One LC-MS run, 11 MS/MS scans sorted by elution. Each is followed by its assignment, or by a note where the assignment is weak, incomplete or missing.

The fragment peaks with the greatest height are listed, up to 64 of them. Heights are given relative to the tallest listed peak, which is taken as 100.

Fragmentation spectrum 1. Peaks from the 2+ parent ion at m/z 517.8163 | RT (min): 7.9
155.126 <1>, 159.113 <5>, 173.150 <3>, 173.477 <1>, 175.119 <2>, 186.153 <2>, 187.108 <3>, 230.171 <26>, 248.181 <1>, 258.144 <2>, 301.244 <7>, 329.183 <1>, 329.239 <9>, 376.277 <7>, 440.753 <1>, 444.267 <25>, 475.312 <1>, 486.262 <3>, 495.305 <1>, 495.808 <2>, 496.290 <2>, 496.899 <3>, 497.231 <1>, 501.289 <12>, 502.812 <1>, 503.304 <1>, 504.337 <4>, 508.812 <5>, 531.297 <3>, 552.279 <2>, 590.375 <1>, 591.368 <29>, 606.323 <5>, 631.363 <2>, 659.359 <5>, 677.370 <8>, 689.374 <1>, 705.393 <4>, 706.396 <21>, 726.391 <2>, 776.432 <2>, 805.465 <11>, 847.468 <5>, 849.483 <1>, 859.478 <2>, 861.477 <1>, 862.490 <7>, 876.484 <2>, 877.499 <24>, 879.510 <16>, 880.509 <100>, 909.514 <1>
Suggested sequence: no confident match
Neutral mass: 1033.618 Da

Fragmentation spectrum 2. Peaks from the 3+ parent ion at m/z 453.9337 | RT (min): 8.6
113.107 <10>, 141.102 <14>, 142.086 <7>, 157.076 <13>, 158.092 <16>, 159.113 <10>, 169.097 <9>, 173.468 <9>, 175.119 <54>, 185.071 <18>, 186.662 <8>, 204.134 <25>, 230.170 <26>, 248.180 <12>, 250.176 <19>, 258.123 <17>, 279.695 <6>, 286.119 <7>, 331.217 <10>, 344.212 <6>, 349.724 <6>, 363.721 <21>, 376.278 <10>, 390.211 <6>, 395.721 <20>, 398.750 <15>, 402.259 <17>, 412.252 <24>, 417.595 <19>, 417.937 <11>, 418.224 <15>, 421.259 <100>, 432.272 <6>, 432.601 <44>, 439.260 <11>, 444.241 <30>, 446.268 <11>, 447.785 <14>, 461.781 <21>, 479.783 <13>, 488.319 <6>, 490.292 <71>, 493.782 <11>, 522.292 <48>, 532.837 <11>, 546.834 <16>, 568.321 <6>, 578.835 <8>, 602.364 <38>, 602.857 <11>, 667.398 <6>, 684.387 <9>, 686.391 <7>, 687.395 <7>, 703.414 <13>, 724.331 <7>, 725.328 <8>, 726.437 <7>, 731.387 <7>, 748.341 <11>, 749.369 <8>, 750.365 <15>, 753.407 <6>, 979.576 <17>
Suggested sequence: no peptide assigned
Neutral mass: 1358.779 Da

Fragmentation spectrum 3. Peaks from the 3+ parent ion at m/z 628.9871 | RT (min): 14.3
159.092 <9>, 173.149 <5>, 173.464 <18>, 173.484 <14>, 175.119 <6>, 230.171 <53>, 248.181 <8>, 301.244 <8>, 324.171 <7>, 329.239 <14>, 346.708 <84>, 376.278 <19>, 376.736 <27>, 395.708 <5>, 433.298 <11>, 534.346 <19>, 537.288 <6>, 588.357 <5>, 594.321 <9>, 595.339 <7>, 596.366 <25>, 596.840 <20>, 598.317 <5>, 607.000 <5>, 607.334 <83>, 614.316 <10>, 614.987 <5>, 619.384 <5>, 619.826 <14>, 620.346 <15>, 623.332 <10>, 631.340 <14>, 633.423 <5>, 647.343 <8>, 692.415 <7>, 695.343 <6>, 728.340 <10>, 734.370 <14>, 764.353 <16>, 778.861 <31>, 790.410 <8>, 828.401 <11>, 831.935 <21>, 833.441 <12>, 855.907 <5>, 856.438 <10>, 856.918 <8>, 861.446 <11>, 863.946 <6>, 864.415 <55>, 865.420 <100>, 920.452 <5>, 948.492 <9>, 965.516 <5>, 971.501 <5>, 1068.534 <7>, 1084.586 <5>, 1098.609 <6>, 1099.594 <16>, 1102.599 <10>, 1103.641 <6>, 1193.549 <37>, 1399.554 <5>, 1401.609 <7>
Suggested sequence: (tmt)-VTGC(cam)SWSADC(cam)RK(tmt) (prob. 85%); alternatively another sequence or form (prob. 15%)
Elemental formula: C73[13C]8H131N21[15N]2O24S2 | Precursor error: +0.4 ppm | Cleavages seen: 7 of 11 | Protein match: Ion transport domain-containing protein (CHLRE_10g434600v5, A0A2K3DA34) | Neutral mass: 1883.939 Da | Stretches of unproven order: G3-C4, S7-D9, C10-R11
Fragment annotation: 376.28 = y1 | 692.42 = y3 | 346.71 = y3^2 | 965.52 = y6 | 728.34 = y10^2 | 778.86 = y11^2 | 329.24 = b1 | 647.34 = b4 | 734.37 = b5 | 920.45 = b6 | 1193.55 = b9 | 790.41 = y4-NH3 | 395.71 = y4-NH3^2 | 861.45 = y5-NH3 | 948.49 = y6-NH3 | 301.24 = a1 | 159.09 = imm W | 230.17 = cleaved tag

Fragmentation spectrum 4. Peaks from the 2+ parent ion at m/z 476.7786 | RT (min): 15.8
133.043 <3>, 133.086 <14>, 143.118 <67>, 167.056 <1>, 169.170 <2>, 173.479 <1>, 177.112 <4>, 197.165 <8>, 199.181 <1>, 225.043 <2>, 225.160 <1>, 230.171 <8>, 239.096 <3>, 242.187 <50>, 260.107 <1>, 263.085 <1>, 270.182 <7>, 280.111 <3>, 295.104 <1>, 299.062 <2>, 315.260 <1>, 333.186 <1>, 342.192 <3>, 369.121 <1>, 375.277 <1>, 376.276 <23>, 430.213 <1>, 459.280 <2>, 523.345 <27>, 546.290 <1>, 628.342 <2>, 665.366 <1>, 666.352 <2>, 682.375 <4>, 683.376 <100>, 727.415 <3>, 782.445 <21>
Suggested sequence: no peptide assigned
Neutral mass: 951.543 Da

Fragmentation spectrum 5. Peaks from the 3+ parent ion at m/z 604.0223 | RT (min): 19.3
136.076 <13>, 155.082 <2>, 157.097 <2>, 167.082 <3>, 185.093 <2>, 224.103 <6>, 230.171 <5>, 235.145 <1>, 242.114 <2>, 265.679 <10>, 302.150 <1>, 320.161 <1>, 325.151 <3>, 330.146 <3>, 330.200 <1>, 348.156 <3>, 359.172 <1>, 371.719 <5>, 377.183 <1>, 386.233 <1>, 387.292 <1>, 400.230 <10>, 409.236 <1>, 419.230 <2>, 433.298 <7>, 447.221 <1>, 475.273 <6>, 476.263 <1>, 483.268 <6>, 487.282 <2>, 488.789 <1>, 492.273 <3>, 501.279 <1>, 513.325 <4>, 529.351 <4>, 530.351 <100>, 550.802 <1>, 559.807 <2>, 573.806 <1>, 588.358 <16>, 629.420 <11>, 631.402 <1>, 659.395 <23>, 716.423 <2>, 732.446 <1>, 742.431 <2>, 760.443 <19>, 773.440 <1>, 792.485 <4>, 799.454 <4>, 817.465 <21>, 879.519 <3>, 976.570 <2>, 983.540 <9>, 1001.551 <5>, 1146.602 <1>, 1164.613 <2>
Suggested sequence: no confident match
Neutral mass: 1809.045 Da

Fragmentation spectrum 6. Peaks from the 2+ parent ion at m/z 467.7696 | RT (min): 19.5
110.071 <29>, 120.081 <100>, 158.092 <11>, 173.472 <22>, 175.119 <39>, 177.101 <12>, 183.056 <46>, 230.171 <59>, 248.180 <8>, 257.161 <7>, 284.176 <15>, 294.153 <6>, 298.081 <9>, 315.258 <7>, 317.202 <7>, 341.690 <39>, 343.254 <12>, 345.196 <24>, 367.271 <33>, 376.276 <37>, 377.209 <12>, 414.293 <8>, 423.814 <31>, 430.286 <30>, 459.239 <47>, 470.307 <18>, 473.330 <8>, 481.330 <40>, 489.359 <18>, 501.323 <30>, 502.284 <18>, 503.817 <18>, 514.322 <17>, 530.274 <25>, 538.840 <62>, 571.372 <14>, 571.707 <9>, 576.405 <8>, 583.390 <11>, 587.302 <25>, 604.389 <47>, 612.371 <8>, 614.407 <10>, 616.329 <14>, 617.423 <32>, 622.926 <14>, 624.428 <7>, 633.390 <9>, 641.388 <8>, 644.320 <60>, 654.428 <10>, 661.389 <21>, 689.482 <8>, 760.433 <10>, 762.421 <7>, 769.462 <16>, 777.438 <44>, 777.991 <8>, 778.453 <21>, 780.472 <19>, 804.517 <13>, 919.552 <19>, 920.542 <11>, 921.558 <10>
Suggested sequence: no peptide assigned
Neutral mass: 933.525 Da

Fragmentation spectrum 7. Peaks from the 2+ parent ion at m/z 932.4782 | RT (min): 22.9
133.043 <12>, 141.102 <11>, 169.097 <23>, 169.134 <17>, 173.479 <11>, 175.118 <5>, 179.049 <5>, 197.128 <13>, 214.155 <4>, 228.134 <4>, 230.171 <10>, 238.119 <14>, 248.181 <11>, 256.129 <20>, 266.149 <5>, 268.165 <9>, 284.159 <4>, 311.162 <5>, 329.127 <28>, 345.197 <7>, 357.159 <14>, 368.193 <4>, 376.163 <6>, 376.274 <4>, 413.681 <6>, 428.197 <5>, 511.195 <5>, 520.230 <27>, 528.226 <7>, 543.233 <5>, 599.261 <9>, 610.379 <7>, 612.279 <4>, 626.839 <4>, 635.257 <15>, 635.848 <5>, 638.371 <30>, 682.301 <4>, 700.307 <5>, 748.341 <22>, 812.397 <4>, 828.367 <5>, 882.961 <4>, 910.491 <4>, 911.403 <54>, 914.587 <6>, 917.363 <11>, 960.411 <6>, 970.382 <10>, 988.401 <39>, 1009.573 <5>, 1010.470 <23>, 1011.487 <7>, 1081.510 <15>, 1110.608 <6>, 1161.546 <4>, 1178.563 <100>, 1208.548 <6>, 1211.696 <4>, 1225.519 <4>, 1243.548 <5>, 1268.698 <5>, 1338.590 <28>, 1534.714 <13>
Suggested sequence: none found
Neutral mass: 1862.942 Da

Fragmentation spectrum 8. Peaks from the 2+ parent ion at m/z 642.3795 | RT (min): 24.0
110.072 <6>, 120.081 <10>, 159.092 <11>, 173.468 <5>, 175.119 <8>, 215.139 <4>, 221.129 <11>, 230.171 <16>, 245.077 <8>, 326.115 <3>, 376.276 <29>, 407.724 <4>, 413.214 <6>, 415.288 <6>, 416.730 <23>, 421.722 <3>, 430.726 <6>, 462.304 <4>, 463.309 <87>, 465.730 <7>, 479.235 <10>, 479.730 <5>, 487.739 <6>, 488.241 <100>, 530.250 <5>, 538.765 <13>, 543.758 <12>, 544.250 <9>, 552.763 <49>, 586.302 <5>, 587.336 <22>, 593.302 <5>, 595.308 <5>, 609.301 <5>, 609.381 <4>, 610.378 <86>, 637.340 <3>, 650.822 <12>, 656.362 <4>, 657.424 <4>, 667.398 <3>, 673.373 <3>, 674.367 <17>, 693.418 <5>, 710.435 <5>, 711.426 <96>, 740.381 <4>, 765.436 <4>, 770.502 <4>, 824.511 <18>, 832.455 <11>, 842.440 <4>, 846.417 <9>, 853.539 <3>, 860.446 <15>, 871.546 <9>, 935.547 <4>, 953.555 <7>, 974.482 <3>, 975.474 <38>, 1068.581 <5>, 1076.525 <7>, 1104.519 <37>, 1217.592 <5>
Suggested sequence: unassigned
Neutral mass: 1282.744 Da

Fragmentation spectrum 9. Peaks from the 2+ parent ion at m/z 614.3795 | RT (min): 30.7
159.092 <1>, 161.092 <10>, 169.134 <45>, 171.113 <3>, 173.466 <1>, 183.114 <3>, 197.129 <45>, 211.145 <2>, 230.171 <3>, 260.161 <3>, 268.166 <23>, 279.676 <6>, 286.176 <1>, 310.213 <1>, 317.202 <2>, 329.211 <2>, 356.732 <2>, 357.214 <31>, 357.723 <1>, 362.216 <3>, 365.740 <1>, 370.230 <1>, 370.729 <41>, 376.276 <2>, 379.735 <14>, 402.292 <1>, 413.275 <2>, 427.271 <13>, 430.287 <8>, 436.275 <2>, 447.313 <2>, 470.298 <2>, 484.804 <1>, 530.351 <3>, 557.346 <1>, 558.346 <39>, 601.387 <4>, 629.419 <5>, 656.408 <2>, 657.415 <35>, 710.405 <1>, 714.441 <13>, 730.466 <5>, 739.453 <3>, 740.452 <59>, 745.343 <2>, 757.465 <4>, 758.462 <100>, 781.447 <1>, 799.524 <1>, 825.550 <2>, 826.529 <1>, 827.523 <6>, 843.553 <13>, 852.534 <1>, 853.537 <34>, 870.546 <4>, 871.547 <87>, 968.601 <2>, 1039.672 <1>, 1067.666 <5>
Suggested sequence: none found
Neutral mass: 1226.744 Da

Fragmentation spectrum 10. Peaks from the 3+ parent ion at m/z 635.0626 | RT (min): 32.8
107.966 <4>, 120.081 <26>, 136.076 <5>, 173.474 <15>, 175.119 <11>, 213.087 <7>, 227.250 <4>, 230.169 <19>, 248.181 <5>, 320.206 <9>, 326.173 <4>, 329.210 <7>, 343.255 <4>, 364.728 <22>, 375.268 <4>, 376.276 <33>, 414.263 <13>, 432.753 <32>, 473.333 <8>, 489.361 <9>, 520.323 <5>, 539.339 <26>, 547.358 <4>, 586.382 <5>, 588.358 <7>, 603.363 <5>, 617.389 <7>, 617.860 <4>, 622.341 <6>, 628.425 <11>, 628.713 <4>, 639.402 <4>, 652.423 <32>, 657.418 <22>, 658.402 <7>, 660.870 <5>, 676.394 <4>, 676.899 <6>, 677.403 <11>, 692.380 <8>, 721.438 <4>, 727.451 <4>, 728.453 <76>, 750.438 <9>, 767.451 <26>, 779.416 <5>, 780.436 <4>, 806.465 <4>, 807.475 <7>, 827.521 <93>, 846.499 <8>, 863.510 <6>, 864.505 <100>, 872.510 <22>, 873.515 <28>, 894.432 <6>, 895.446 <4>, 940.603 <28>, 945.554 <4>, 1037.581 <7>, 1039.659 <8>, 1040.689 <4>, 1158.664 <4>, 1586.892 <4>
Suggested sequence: no reliable match
Neutral mass: 1902.166 Da

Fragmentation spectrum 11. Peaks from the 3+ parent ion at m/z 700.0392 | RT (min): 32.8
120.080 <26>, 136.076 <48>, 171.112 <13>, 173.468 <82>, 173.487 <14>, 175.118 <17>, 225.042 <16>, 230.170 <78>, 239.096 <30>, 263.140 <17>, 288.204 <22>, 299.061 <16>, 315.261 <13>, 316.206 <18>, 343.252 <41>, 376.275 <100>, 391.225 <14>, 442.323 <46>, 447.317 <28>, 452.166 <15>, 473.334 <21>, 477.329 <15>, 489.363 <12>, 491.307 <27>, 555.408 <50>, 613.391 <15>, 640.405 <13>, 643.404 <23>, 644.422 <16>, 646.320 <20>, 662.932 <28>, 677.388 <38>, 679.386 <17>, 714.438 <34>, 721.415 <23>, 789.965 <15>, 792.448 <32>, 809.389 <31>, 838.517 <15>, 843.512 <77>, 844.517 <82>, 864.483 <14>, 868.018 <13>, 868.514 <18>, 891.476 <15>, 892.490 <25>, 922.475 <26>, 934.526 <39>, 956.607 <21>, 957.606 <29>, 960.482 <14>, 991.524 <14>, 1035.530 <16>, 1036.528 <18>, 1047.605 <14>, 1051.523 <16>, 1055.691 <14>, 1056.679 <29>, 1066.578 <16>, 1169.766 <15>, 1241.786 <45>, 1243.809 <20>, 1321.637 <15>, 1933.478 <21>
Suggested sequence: (tmt)-TQIAAYGLELYNEDLR (prob. 90%)
Elemental formula: C91[13C]4H149N22[15N]O30 | Precursor error: +0.6 ppm | Cleavages seen: 9 of 15 | Neutral mass: 2097.096 Da | Stretches of unproven order: T1-A4, Y6-G7, N12-D14
Fragment annotation: 175.12 = y1 | 288.20 = y2 | 646.32 = y5 | 809.39 = y6 | 922.48 = y7 | 1051.52 = y8 | 643.40 = b4 | 714.44 = b5 | 934.53 = b7 | 1047.61 = b8 | 136.08 = imm Y | 230.17 = cleaved tag

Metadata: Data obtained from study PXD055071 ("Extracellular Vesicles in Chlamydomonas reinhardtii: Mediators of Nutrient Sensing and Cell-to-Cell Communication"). Sample species: Chlamydomonas reinhardtii. Sample conditions: material: extracellular vesicles from culture medium. Digest: trypsin. For these measurements the instrument was Orbitrap Fusion and fragmentation was done by HCD.